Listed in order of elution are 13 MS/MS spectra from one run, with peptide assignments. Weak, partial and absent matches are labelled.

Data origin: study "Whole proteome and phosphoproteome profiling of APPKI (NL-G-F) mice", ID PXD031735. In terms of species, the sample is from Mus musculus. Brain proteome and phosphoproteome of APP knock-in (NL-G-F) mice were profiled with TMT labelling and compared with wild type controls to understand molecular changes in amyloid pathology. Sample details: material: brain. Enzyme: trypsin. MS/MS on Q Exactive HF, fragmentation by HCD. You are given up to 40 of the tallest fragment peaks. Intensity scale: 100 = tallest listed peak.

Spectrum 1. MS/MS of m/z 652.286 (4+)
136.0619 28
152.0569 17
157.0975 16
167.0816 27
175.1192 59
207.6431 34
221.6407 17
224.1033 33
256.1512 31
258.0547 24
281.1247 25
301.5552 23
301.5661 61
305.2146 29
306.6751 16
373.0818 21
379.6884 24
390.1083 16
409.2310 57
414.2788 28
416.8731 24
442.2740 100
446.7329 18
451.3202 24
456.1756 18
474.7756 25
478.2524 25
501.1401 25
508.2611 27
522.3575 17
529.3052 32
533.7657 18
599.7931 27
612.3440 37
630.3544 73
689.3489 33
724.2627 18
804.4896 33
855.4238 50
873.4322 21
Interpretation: [+304.2071]-HSTPSNSS[+79.9663]NPSGPPSPNS[+79.9663]PHR as its M+1 isotope
Conf.: 0.45
Lower-ranked matches: [+304.2071]-HSTPSNS[+79.9663]SNPSGPPSPNS[+79.9663]PHR as its M+1 isotope (0.10); [+304.2071]-HSTPS[+79.9663]NSSNPSGPPSPNS[+79.9663]PHR as its M+1 isotope (0.10); [+304.2071]-HST[+79.9663]PSNSSNPSGPPSPNS[+79.9663]PHR as its M+1 isotope (0.10)
The doubt is over which residue is modified.
Identified fragments under the best match: b1 442.2740 | b3 630.3544 | y1 175.1192 | y3 409.2310 | b3-H2O 612.3440 | y6-H3PO4 689.3489 | b2 529.3052 | b2-H2O 2+ 256.1512 | cleaved tag 305.2146 | a1 414.2788 | b7 2+ 508.2611 | b9-H3PO4 2+ 599.7931 | y4-H3PO4 478.2524 | y8-H3PO4 873.4322 | b1 2+ 221.6407 | b3-H2O 2+ 306.6751

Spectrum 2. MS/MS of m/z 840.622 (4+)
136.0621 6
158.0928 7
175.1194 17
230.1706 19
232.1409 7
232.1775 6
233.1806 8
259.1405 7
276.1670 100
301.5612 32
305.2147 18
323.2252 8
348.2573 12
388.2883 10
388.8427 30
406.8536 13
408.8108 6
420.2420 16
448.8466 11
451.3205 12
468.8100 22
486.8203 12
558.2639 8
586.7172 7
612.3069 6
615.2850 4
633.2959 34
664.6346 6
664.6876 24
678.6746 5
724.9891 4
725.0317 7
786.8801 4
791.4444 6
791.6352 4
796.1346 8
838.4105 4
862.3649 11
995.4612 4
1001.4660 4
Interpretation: [+304.2071]-DC[+58.0055]K[+304.2071]EEENK[+304.2071]S[+79.9663]S[+79.9663]SEGGDAGNDTR as its M+1 isotope
Conf.: 0.30
Lower-ranked matches: [+304.2071]-DC[+58.0055]K[+304.2071]EEENK[+304.2071]SS[+79.9663]S[+79.9663]EGGDAGNDTR as its M+1 isotope (0.30); [+304.2071]-DC[+58.0055]K[+304.2071]EEENK[+304.2071]S[+79.9663]SS[+79.9663]EGGDAGNDTR as its M+1 isotope (0.30)
The doubt is over which residue is modified.
Taxon: Mus musculus
Identified fragments under the best match: y2 276.1670 | y6 633.2959 | cleaved tag 305.2147 | y1 175.1194 | b1 420.2420 | y9 862.3649 | y1-NH3 158.0928 | y2-NH3 259.1405 | y6-H2O 615.2850

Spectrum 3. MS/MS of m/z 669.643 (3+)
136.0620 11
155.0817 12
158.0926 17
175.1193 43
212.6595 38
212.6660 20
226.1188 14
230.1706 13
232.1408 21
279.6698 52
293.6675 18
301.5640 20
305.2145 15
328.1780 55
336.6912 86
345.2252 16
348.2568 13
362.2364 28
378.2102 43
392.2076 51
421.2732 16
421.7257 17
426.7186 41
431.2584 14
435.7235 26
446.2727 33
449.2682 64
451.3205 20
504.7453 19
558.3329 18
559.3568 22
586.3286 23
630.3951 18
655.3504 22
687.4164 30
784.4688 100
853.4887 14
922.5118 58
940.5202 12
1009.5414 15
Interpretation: [+304.2071]-GSHS[+79.9663]QSSS[+79.9663]PGALTLGR as its M+1 isotope
Conf.: 0.95
Molecular formula: C70[13C]7H131N23[15N]2O33P2
Share of listed intensity explained: 60%
Taxon: Mus musculus
Identified fragments: y8 784.4688 | b2 449.2682 | b4-H3PO4 2+ 328.1780 | b5-H3PO4 2+ 392.2076 | y1 175.1193 | y4 446.2727 | y7 687.4164 | b1 362.2364 | b6-H3PO4 2+ 435.7235 | b3 586.3286 | y5 559.3568 | b4-H3PO4 655.3504 | y2 232.1408 | y6 630.3951 | b3 2+ 293.6675 | a3 558.3329 | y1-NH3 158.0926 | y3 345.2252 | a2 421.2732 | cleaved tag 305.2145 | internal PGA 226.1188 | y9-H3PO4 853.4887 | b2-H2O 431.2584 | internal PG 155.0817 | y10-H3PO4 940.5202

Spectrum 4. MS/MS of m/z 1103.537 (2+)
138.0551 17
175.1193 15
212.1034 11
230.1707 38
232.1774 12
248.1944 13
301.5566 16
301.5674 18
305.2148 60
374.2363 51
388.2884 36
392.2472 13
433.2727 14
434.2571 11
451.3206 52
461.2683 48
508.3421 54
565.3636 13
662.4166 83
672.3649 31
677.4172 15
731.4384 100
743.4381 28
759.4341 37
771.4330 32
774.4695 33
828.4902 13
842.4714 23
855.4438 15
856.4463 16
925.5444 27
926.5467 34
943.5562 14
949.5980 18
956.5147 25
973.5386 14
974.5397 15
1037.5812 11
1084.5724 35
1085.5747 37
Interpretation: [+304.2071]-SS[+79.9663]PNVANQPPS[+79.9663]PGGK[+304.2071] as its M+1 isotope
Conf.: 0.80
Lower-ranked matches: [+304.2071]-S[+79.9663]SPNVANQPPS[+79.9663]PGGK[+304.2071] as its M+1 isotope (0.05)
The doubt is over which residue is modified.
Taxon: Mus musculus
Identified fragments under the best match: y5-H3PO4 731.4384 | y4 662.4166 | cleaved tag 305.2148 | y2 508.3421 | y1 451.3206 | b2-H3PO4 461.2683 | b8-H3PO4 isotope 1085.5747 | b8-H3PO4 1084.5724 | y7-H3PO4 isotope 926.5467 | b5-H3PO4 771.4330 | b4-H3PO4 672.3649 | y7-H3PO4 925.5444 | b7-H3PO4 956.5147 | b6-H3PO4 842.4714 | y6-H3PO4 828.4902 | b1 392.2472 | y3 565.3636 | internal PN 212.1034

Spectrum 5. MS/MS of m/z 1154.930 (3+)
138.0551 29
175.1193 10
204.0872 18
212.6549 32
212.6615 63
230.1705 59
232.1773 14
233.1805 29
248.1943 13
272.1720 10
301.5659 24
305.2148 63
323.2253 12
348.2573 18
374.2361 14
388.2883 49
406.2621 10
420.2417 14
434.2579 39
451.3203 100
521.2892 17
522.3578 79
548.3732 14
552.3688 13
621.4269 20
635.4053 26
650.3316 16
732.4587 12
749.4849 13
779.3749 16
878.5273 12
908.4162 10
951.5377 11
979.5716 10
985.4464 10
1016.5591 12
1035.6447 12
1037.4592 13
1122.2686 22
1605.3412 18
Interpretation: [+304.2071]-ESEEEEK[+304.2071]K[+304.2071]EES[+79.9663]AGEEQVAK[+304.2071] as its M+1 isotope
Conf.: 0.99
Molecular formula: C119[13C]28H242N27[15N]8O56P
Share of listed intensity explained: 44%
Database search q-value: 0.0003
Taxon: Mus musculus
Identified fragments: y1 451.3203 | y2 522.3578 | cleaved tag 305.2148 | b1 434.2579 | y3 621.4269 | b2 521.2892 | b4 779.3749 | b3 650.3316 | y4 749.4849 | b6 1037.4592 | y4-NH3 732.4587 | y5 878.5273 | b8 2+ 951.5377 | a1 406.2621 | b5 908.4162

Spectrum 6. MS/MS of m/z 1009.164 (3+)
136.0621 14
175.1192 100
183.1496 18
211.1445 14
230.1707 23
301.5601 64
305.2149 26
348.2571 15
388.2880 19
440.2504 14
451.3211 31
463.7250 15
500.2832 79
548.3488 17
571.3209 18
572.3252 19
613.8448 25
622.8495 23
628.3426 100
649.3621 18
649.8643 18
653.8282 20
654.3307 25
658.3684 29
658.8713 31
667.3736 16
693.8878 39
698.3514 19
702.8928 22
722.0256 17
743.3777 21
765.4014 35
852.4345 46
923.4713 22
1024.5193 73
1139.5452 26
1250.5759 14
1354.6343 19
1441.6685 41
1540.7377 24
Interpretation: [+304.2071]-SRSQT[+79.9663]PLSTAAVSSQDTASHGAPLDR as its M+1 isotope
Conf.: 0.60
Lower-ranked matches: [+304.2071]-SRS[+79.9663]QTPLSTAAVSSQDTASHGAPLDR as its M+1 isotope (0.20); [+304.2071]-SRSQTPLS[+79.9663]TAAVSSQDTASHGAPLDR as its M+1 isotope (0.10); [+304.2071]-S[+79.9663]RSQTPLSTAAVSSQDTASHGAPLDR as its M+1 isotope (0.05)
The doubt is over which residue is modified.
Taxon: Mus musculus
Identified fragments under the best match: y1 175.1192 | y6 628.3426 | y4 500.2832 | y10 1024.5193 | y8 852.4345 | y14 1441.6685 | b11-H3PO4 2+ 693.8878 | y7 765.4014 | b10-H3PO4 2+ isotope 658.8713 | b10-H3PO4 2+ 658.3684 | cleaved tag 305.2149 | y11 1139.5452 | y15 1540.7377 | b9-H3PO4 2+ 622.8495 | y9 923.4713 | y13 1354.6343 | b10-H2O 2+ 698.3514 | b8-H3PO4 2+ 572.3252 | y5 571.3209 | internal PL-CO 183.1496 | b2 548.3488 | b5-H2O 2+ 463.7250 | y12-NH3 1250.5759 | internal PL 211.1445

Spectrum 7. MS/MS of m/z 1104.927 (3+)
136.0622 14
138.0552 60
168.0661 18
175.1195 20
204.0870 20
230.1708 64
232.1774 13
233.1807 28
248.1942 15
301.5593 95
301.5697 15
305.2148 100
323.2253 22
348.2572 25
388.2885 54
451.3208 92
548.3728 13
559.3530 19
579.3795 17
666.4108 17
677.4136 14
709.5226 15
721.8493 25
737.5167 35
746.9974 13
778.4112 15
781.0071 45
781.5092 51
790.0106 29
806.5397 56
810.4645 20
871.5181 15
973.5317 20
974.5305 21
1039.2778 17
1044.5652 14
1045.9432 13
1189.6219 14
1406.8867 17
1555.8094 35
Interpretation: [+304.2071]-K[+304.2071]S[+79.9663]PVGK[+304.2071]SPPATGS[+79.9663]AYGSSQK[+304.2071] as its M+2 isotope
Conf.: 0.45
Lower-ranked matches: [+304.2071]-K[+304.2071]S[+79.9663]PVGK[+304.2071]SPPAT[+79.9663]GSAYGSSQK[+304.2071] as its M+2 isotope (0.25); [+304.2071]-K[+304.2071]SPVGK[+304.2071]S[+79.9663]PPATGS[+79.9663]AYGSSQK[+304.2071] as its M+2 isotope (0.10); [+304.2071]-K[+304.2071]S[+79.9663]PVGK[+304.2071]S[+79.9663]PPATGSAYGSSQK[+304.2071] as its M+2 isotope (0.05)
The doubt is over which residue is modified.
Taxon: Mus musculus
Identified fragments under the best match: cleaved tag 305.2148 | y1 451.3208 | b2-H3PO4 806.5397 | b1 737.5167 | b7-H3PO4 2+ 790.0106 | y6 isotope 974.5305 | y5 810.4645 | y6 973.5317 | y3 666.4108 | y2 579.3795 | a1 709.5226 | y7 1044.5652

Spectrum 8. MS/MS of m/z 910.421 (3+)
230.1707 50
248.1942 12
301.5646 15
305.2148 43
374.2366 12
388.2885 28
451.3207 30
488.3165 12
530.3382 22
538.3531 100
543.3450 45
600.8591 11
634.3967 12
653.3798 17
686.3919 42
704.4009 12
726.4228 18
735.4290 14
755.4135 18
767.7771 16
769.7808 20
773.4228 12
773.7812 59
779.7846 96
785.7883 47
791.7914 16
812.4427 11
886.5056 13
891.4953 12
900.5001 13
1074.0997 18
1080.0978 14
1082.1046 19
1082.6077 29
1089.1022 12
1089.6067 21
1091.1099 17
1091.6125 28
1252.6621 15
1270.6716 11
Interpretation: [+304.2071]-S[+79.9663]RS[+79.9663]S[+79.9663]SISS[+79.9663]IDK[+304.2071]DSK[+304.2071]
Conf.: 0.20
Lower-ranked matches: [+304.2071]-S[+79.9663]RS[+79.9663]S[+79.9663]SIS[+79.9663]SIDK[+304.2071]DSK[+304.2071] (0.15); [+304.2071]-S[+79.9663]RS[+79.9663]SS[+79.9663]ISS[+79.9663]IDK[+304.2071]DSK[+304.2071] (0.10); [+304.2071]-S[+79.9663]RSS[+79.9663]S[+79.9663]ISS[+79.9663]IDK[+304.2071]DSK[+304.2071] (0.10)
The doubt is over which residue is modified.
Identified fragments under the best match: y2 538.3531 | y4 2+ 543.3450 | cleaved tag 305.2148 | y1 451.3207 | b2-H3PO4 530.3382 | y3 653.3798 | y8-H3PO4 2+ 735.4290 | y5 2+ 600.8591

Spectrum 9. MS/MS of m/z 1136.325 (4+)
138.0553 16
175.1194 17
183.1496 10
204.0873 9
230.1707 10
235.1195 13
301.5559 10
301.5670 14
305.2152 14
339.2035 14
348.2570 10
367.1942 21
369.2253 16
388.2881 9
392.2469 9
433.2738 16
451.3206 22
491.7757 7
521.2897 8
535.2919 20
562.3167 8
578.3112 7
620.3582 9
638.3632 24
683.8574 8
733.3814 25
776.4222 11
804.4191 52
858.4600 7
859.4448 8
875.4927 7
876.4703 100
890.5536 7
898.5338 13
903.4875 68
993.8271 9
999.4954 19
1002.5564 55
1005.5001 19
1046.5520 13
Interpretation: [+304.2071]-QENGAVVPLQAGDGEEGPAPQPHS[+79.9663]PPSTK[+304.2071]TPPANGAPPR as its M+1 isotope
Conf.: 0.30
Lower-ranked matches: [+304.2071]-QENGAVVPLQAGDGEEGPAPQPHSPPSTK[+304.2071]T[+79.9663]PPANGAPPR as its M+1 isotope (0.15); [+304.2071]-QENGAVVPLQAGDGEEGPAPQPHSPPS[+79.9663]TK[+304.2071]TPPANGAPPR as its M+1 isotope (0.05); [+304.2071]-QENGAVVPLQAGDGEEGPAPQPHSPPST[+79.9663]K[+304.2071]TPPANGAPPR as its M+1 isotope (0.05)
The doubt is over which residue is modified.
Identified fragments under the best match: y9 876.4703 | b6 903.4875 | b7 1002.5564 | b5 804.4191 | b4 733.3814 | y1 175.1194 | y3 369.2253 | b1 433.2738 | cleaved tag 305.2152 | internal PLQ 339.2035 | internal PH 235.1195 | a5 776.4222 | b2 562.3167 | y9-NH3 859.4448 | a6 875.4927

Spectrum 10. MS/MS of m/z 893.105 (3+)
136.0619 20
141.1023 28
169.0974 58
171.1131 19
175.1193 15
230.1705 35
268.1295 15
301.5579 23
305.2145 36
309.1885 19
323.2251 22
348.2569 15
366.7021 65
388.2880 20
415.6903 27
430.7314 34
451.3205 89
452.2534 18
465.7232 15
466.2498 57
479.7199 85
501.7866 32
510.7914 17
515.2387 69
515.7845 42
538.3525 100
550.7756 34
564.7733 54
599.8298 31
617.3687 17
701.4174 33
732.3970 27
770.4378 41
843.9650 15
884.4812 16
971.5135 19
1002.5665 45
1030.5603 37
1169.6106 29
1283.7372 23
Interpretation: [+304.2071]-RSS[+79.9663]DQAVPAIPTSNS[+79.9663]YSK[+304.2071] as its M+1 isotope
Conf.: 0.60
Lower-ranked matches: [+304.2071]-RS[+79.9663]SDQAVPAIPTSNS[+79.9663]YSK[+304.2071] as its M+1 isotope (0.40)
The doubt is over which residue is modified.
Taxon: Mus musculus
Identified fragments under the best match: y2 538.3525 | y1 451.3205 | b5 2+ 479.7199 | b6 2+ 515.2387 | b4-H3PO4 2+ 366.7021 | internal PA 169.0974 | b6-H3PO4 2+ 466.2498 | b7 2+ 564.7733 | b7-H3PO4 2+ 515.7845 | y4-H3PO4 770.4378 | b7-H3PO4 1030.5603 | cleaved tag 305.2145 | b5-H3PO4 2+ 430.7314 | y3 701.4174 | b9-H3PO4 2+ 599.8298 | y8-H3PO4 1169.6106 | internal PA-CO 141.1023 | b4 2+ 415.6903 | b4-H3PO4 732.3970 | internal AV 171.1131 | y6-H3PO4 971.5135 | b3-H3PO4 2+ 309.1885 | b3-H3PO4 617.3687 | y5-H3PO4 884.4812

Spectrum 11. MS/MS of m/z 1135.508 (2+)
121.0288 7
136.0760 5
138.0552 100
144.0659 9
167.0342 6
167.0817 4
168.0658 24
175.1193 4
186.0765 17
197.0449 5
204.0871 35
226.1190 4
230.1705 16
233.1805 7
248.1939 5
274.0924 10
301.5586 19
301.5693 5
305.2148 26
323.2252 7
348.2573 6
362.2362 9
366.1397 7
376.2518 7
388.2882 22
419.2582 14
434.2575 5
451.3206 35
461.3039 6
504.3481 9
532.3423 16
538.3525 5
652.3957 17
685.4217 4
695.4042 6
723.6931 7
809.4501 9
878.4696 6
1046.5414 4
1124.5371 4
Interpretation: [+304.2071]-GGLYNS[+79.9663]MDS[+79.9663]LDSNK[+304.2071] as its M+1 isotope
Conf.: 0.98
Molecular formula: C77[13C]14H149N19[15N]4O37P2S
Share of listed intensity explained: 31%
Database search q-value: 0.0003
Taxon: Mus musculus
Identified fragments: y1 451.3206 | cleaved tag 305.2148 | y3 652.3957 | b3 532.3423 | b2 419.2582 | b5 809.4501 | a3 504.3481 | b1 362.2362 | b4 695.4042 | b6-H3PO4 878.4696 | Imm-Y 136.0760 | b8-H3PO4 1124.5371

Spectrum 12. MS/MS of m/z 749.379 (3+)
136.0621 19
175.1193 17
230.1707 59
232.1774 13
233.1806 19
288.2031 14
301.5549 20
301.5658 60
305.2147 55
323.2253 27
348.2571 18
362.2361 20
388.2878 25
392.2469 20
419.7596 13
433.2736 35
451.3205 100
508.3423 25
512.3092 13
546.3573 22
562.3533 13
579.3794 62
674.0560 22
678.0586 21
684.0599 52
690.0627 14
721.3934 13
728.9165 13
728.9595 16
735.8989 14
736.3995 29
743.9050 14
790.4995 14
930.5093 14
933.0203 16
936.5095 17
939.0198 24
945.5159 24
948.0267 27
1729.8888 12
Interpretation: [+304.2071]-GALS[+79.9663]SSLRDLS[+79.9663]DAGK[+304.2071] as its M+1 isotope
Conf.: 0.15
Lower-ranked matches: [+304.2071]-GALS[+79.9663]S[+79.9663]SLRDLSDAGK[+304.2071] as its M+1 isotope (0.15); [+304.2071]-GALSS[+79.9663]SLRDLS[+79.9663]DAGK[+304.2071] as its M+1 isotope (0.15); [+304.2071]-GALSS[+79.9663]S[+79.9663]LRDLSDAGK[+304.2071] as its M+1 isotope (0.10)
The doubt is over which residue is modified.
Identified fragments under the best match: y1 451.3205 | y3 579.3794 | cleaved tag 305.2147 | b2 433.2736 | y2 508.3423 | b3 546.3573 | b1 362.2361 | y3-NH3 562.3533

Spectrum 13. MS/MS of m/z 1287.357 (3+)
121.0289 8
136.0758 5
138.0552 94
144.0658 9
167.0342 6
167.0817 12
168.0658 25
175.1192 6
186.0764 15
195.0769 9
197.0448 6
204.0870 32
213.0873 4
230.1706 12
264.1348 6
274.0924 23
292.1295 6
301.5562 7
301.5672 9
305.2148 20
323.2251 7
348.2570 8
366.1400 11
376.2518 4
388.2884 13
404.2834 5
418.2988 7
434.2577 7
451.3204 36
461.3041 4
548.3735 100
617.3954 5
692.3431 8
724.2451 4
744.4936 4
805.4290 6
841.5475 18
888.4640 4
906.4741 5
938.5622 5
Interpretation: [+304.2071]-EEELTLVVVPRPEGVGTESSTAPAPS[+79.9663]PPVPK[+304.2071] as its M+2 isotope
Conf.: 0.75
Identified fragments: y2 548.3735 | y1 451.3204 | cleaved tag 305.2148 | y5 841.5475 | b3 692.3431 | b1 434.2577 | b4 805.4290 | b5 906.4741 | y4 744.4936 | b5-H2O 888.4640